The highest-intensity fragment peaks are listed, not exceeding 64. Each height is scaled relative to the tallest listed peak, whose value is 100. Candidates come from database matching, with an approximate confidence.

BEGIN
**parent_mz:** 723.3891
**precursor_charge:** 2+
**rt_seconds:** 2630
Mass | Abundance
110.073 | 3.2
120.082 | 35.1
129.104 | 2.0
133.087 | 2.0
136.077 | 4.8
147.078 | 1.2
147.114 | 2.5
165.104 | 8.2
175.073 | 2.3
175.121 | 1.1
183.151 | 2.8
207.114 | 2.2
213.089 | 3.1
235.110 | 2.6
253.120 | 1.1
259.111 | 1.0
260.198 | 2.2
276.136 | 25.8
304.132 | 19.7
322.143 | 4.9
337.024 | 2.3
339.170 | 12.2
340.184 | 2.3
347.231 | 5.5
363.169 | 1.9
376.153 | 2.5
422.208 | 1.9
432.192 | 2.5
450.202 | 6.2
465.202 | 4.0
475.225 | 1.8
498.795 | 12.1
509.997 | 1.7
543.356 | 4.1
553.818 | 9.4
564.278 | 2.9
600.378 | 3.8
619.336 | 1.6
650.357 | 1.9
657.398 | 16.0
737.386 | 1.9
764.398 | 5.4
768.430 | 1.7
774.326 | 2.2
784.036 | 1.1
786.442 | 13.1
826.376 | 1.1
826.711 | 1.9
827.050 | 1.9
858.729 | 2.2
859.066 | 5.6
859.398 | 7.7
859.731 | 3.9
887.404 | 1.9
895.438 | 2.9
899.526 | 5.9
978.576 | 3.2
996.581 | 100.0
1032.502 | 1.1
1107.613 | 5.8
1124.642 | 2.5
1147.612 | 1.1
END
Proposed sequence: SSFQPIEGGPVSLK (firm, 99%)
Modifications: none; Matched intensity: 74%; Cleavages seen: 11 of 13; Protein: Fc receptor-like protein 2 (FCRL2, Q96LA5); Location: 114-127; Organism: Homo sapiens; Neutral mass: 1444.764 Da; Order not shown by the fragments: P10-V11
What each peak is:
| m/z | ion |
|---|---|
| 120.082 | imm(F) |
| 129.104 | y1-H2O+ |
| 147.078 | a2+ |
| 147.114 | y1+ |
| 175.073 | b2+ |
| 207.114 | int SF-CO |
| 235.110 | int SF |
| 260.198 | y2+ |
| 276.136 | int FQ |
| 304.132 | b3-H2O+ |
| 322.143 | b3+ |
| 347.231 | y3+ |
| 363.169 | int SFQ |
| 422.208 | a4+ |
| 432.192 | b4-H2O+ |
| 450.202 | b4+ |
| 498.795 | y10++ |
| 543.356 | y5+ |
| 553.818 | y11-H2O++ |
| 600.378 | y6+ |
| 657.398 | y7+ |
| 768.430 | y8-H2O+ |
| 786.442 | y8+ |
| 899.526 | y9+ |
| 978.576 | y10-H2O+ |
| 996.581 | y10+ |
| 1107.613 | y11-NH3+ |
| 1124.642 | y11+ |

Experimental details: Sampled organism(s): Homo sapiens. How were the ions fragmented? By HCD.